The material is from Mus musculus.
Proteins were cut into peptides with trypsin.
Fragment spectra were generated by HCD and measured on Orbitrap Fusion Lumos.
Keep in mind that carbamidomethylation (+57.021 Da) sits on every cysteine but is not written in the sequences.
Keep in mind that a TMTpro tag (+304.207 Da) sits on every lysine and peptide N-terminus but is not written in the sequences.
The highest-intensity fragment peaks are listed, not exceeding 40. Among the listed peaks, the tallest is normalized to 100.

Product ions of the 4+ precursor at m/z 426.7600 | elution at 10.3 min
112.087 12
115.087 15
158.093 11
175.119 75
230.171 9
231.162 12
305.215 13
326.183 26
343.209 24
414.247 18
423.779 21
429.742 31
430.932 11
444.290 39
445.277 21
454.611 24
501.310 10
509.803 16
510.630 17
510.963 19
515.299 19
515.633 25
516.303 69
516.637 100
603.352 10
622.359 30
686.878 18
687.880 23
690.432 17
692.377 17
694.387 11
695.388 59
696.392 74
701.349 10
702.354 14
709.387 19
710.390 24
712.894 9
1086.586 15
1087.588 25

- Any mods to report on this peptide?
  Modifications to report: none.

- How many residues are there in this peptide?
  Residues: 10.

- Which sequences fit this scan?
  {"RPQGDKAPAR": "99%"}

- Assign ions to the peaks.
  * 112.087 = Imm-R-NH3
* 158.093 = y1-NH3
* 175.119 = y1
* 231.162 = b1++
* 305.215 = tag ion
* 326.183 = y3-NH3
* 343.209 = y3
* 414.247 = y4
* 423.779 = y5++
* 429.742 = b5++
* 430.932 = b6+++
* 454.611 = b7+++
* 509.803 = y7++
* 622.359 = y9++

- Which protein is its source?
  Dystroglycan 1 (Dag1, Q62165), residues 596 to 605 (not unique: other genes encoding it, 1).

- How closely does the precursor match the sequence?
  A theoretical m/z of 426.7595 puts the error at +1.2 ppm.